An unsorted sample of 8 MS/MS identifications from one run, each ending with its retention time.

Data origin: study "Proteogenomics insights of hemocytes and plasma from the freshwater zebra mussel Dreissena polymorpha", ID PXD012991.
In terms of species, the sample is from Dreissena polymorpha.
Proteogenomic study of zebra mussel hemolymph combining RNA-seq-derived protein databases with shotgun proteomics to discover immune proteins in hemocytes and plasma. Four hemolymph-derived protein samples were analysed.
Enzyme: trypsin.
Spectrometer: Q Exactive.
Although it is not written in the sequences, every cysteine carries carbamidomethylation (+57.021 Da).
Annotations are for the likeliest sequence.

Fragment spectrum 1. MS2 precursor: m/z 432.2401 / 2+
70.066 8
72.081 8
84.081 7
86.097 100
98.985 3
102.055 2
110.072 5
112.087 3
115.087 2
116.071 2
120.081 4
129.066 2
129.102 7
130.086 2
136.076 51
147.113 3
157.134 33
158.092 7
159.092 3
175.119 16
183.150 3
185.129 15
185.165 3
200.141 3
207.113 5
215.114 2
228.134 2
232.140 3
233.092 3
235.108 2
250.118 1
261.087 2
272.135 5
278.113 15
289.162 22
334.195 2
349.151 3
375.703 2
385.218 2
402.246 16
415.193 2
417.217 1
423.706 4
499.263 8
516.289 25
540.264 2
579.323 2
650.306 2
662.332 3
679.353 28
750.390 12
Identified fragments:
86.097,immonium L/I
136.076,immonium Y
157.134,a(2)
679.353,y(6)
516.289,y(5)
289.162,y(3)
175.119,y(1)
402.246,y(4)
185.129,b(2)
278.113,internal YN
750.390,y(7)
499.263,y(5)-NH3
158.092,y(1)-NH3
207.113,internal AY-CO
272.135,y(3)-NH3
112.087,immonium R-NH3
200.141,internal NI-CO
349.151,internal AYN
662.332,y(6)-NH3
232.140,y(2)
385.218,y(4)-NH3
215.114,y(2)-NH3
228.134,internal NI
235.108,internal AY
250.118,internal YN-CO
Candidate peptides:
1) LAYNIGGR, 99%
tR = 37.8 min

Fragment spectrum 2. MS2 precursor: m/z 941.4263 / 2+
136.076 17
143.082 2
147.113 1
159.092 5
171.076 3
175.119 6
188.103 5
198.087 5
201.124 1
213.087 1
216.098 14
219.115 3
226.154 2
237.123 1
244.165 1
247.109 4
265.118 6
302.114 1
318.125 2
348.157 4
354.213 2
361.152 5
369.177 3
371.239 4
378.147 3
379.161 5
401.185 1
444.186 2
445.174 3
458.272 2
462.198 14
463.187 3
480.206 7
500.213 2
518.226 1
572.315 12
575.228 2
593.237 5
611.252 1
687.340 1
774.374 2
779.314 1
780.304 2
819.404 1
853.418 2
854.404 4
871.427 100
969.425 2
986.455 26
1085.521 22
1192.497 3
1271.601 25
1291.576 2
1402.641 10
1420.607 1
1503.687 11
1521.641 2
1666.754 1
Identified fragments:
871.427,y(8)
986.455,y(9)
1271.601,y(11)
1085.521,y(10)
136.076,immonium Y
462.198,b(4)-H2O
216.098,b(2)
572.315,y(5)
1503.687,y(13)
1402.641,y(12)
480.206,b(4)
175.119,y(1)
265.118,internal TY
379.161,b(3)
593.237,b(5)-H2O
159.092,immonium W
198.087,b(2)-H2O
361.152,b(3)-H2O
188.103,a(2)
247.109,internal TY-H2O
854.404,y(8)-NH3
371.239,y(3)
463.187,b(4)-NH3
458.272,y(4)
853.418,y(8)-H2O
969.425,y(9)-NH3
780.304,b(6)-NH3
318.125,internal MW
774.374,y(7)
354.213,y(3)-NH3
237.123,internal TY-CO
401.185,internal WVD
779.314,b(6)-H2O
213.087,internal DP
1666.754,y(14)
687.340,y(6)
611.252,b(5)
Candidate peptides:
1) NTYTMWVDPSDNSPVR, 99%
tR = 67.2 min

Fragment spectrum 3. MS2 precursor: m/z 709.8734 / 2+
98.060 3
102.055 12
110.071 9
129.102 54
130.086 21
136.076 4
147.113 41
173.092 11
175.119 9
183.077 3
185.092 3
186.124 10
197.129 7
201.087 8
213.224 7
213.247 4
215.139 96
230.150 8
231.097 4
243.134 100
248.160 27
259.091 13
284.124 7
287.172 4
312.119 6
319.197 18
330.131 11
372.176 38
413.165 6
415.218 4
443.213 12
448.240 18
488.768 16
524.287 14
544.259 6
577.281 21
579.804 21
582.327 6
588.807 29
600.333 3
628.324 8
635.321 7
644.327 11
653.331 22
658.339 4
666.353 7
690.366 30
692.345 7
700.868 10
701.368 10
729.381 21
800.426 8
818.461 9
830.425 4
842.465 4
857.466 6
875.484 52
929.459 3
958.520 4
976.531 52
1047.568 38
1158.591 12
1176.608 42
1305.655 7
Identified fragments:
243.134,b(2)
215.139,a(2)
129.102,y(1)-H2O
976.531,y(9)
875.484,y(8)
1176.608,y(11)
147.113,y(1)
1047.568,y(10)
372.176,b(3)
690.366,y(6)
588.807,y(11)++
248.160,y(2)
653.331,y(12)++
130.086,y(1)-NH3
729.381,b(7)
579.804,y(11)-H2O++
577.281,y(5)
319.197,y(3)
448.240,y(4)
488.768,y(9)++
524.287,y(10)++
259.091,internal EE
102.055,immonium E
443.213,b(4)
1158.591,y(11)-H2O
173.092,internal AT
330.131,internal EEA
644.327,y(12)-H2O++
186.124,internal GK
701.368,precursor-H2O++ isotope
700.868,precursor-H2O++
818.461,y(7)
230.150,y(2)-H2O
201.087,internal EA
1305.655,y(12)
857.466,y(8)-H2O
312.119,internal EEA-H2O
544.259,b(5)
415.218,a(4)
287.172,internal TGK
958.520,y(9)-H2O
231.097,internal EE-CO
842.465,b(8)
183.077,internal EA-H2O
Candidate peptides:
1) LEEATGKLEEATK, 99%
tR = 28.9 min

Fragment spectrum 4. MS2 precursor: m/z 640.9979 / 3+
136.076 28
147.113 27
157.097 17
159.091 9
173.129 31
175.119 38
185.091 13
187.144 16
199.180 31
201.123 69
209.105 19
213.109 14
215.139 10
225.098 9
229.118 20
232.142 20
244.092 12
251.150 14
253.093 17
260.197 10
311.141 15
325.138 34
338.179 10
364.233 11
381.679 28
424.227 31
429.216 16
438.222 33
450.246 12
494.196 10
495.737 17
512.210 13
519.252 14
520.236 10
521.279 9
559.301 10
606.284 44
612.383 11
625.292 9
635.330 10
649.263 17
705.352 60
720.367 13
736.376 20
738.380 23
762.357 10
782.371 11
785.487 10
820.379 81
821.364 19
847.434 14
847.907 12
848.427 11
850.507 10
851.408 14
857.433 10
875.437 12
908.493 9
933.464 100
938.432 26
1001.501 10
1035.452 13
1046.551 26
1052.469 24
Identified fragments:
933.464,y(9)
820.379,y(8)
705.352,y(7)
606.284,y(6)
175.119,y(1)
438.222,b(8)++
199.180,a(2)
1046.551,y(10)
738.380,b(7)
232.142,y(2)
736.376,b(14)-H2O++
253.093,internal HD
429.216,b(8)-H2O++
251.150,internal LH
519.252,y(5)
720.367,b(7)-H2O
875.437,b(8)
847.907,y(16)++
364.233,b(3)
857.433,b(8)-H2O
225.098,internal SH
Candidate peptides:
1) ILHDTASHIIDVSSAEGR, 99%
Probably mixed in: DLNSDTNAFQR (2+, m/z 640.80): b(2) 229.118, y(3) 450.246, y(4) 521.279, y(5) 635.330, y(8) 938.432, y(9) 1052.469
tR = 42.6 min

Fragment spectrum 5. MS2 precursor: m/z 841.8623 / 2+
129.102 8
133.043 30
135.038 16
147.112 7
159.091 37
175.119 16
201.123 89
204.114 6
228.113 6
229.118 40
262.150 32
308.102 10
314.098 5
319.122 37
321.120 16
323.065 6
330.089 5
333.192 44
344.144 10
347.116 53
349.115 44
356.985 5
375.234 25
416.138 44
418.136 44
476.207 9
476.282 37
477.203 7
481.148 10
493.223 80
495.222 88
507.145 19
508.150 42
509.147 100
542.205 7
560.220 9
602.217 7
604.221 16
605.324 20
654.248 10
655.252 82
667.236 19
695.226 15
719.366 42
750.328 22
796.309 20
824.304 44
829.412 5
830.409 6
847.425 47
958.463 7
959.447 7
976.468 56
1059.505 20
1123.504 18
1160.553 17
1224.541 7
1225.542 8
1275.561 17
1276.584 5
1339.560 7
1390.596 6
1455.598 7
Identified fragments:
201.123,a(2)
976.468,y(8)
847.425,y(7)
719.366,y(6)
229.118,b(2)
476.282,y(4)
262.150,y(2)
375.234,y(3)
1059.505,y(9)-CH4SO
605.324,y(5)
1123.504,y(9)
1160.553,y(10)-CH4SO
175.119,y(1)
344.144,b(3)
560.220,b(5)
1225.542,y(10) isotope
542.205,b(5)-H2O
958.463,y(8)-H2O
1224.541,y(10)
959.447,y(8)-NH3
1390.596,y(12)-CH4SO
829.412,y(7)-H2O
Candidate peptides:
1) DLDDTM[+15.9949]EQNETLSR, 99%
tR = 38.4 min

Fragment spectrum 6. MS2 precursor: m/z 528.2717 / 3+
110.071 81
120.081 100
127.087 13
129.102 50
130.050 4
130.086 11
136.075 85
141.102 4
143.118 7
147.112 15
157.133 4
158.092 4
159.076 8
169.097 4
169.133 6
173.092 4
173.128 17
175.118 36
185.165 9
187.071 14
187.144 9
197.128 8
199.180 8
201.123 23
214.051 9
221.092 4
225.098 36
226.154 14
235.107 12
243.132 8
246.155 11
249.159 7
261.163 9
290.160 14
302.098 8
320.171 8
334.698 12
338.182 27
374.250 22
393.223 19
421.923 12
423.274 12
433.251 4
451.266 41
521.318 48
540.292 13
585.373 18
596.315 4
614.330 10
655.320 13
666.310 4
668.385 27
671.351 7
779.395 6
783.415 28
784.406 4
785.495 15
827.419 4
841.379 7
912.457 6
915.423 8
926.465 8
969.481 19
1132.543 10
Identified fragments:
120.081,immonium F
136.075,immonium Y
110.071,immonium H
129.102,y(1)-H2O
521.318,y(4)
451.266,b(4)
225.098,b(2)
783.415,y(6)
338.182,b(3)
668.385,y(5)
201.123,internal SL
374.250,y(3)
969.481,y(8)
173.128,internal SL-CO
147.112,y(1)
187.071,internal GE
423.274,a(4)
334.698,y(5)++
130.086,y(1)-NH3
1132.543,y(9)
614.330,b(5)
261.163,y(4)++
320.171,b(3)-H2O
159.076,internal GE-CO
915.423,b(8)
302.098,internal GED
671.351,b(6)
912.457,y(7)
221.092,internal YG
433.251,b(4)-H2O
596.315,b(5)-H2O
Candidate peptides:
1) HSLLYGEDFFARK, 99%
tR = 55.1 min

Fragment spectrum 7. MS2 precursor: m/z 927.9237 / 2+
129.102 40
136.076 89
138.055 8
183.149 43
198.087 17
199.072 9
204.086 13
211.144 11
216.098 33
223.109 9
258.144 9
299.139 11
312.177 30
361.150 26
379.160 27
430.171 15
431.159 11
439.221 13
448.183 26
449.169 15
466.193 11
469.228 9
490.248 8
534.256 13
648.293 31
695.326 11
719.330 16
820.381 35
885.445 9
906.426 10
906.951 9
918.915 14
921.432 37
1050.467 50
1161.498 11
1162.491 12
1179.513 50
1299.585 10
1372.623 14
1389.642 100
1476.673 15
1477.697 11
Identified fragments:
1389.642,y(13)
136.076,immonium Y
1050.467,y(10)
1179.513,y(11)
183.149,internal PI-CO
129.102,y(1)-H2O
921.432,y(9)
820.381,y(8)
216.098,b(2)
648.293,y(6)
379.160,b(3)
448.183,b(4)-H2O
361.150,b(3)-H2O
198.087,b(2)-H2O
719.330,y(7)
449.169,b(4)-NH3
1476.673,y(14)
1372.623,y(13)-NH3
918.915,precursor-H2O++
534.256,y(5)
1162.491,y(11)-NH3
466.193,b(4)
1161.498,y(11)-H2O
695.326,y(13)++
211.144,internal PI
199.072,b(2)-NH3
258.144,y(2)-H2O
469.228,internal PIEE
Candidate peptides:
1) QSYSPIEETTANNGSEK, 99%
tR = 36.4 min

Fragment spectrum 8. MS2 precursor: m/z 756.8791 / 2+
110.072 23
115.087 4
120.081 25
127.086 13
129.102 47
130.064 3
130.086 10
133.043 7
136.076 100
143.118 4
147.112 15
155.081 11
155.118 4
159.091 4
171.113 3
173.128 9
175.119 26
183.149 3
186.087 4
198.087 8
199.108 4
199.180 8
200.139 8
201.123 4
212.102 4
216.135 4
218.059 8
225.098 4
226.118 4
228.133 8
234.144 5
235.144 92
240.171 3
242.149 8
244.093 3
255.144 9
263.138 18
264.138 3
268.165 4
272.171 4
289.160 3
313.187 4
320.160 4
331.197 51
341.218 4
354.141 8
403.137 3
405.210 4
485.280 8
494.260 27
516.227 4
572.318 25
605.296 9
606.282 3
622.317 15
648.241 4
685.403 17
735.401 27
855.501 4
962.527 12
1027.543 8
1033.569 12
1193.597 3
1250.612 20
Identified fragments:
136.076,immonium Y
235.144,a(2)
331.197,y(3)
129.102,y(1)-H2O
494.260,y(4)
735.401,y(6)
1250.612,y(11)
263.138,b(2)
147.112,y(1)
622.317,y(5)
1033.569,y(9)
962.527,y(8)
130.086,y(1)-NH3
605.296,y(5)-NH3
228.133,internal NI
242.149,internal IQ
218.059,internal GC
200.139,internal NI-CO
133.043,immonium C(cam)
234.144,y(2)
186.087,internal AN
313.187,y(3)-H2O
648.241,b(6)-NH3
216.135,y(2)-H2O
341.218,internal NII
320.160,b(3)
405.210,internal IQY
1193.597,y(10)
403.137,internal GCAN
Candidate peptides:
1) YVGCANIIQYPSK, 99%
tR = 52.7 min